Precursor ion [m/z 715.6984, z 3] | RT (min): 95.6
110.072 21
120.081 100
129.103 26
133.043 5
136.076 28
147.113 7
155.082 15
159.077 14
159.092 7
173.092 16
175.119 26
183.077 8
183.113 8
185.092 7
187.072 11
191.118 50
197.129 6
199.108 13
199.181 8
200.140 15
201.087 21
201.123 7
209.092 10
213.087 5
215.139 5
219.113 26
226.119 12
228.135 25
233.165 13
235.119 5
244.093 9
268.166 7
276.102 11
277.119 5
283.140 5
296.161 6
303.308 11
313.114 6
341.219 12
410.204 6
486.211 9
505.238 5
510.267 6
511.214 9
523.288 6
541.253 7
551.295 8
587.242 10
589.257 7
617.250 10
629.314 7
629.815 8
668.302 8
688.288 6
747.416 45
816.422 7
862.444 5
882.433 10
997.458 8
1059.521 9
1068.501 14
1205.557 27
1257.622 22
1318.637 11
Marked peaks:
175.119: y1
505.238: y5
668.302: y6
882.433: y8
997.458: y9
1068.501: y10
1205.557: y11
1318.637: y12
219.113: b2
191.118: a2
244.093: int. GAD
283.140: int. GPQ
110.072: Imm-H
120.081: Imm-F
136.076: Imm-Y
Candidates, best first:
  AFVGGGPQLLHADTIYSGADR: highly likely, 90%
Chemical formula: C95H145N27O30 | Calculated monoisotopic mass: 2144.0651 Da | Mass error: +3.9 ppm | Intensity explained: 40% | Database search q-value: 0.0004 | Protein match: B9 domain-containing protein 2 (B9d2, Q3UK10) | Taxon: Mus musculus | Precursor neutral mass: 2144.073 Da

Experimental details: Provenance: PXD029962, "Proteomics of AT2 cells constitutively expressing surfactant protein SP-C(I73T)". Source species: Mus musculus. Protease used: trypsin. Precursors were fragmented using HCD; instrument: Q Exactive HF.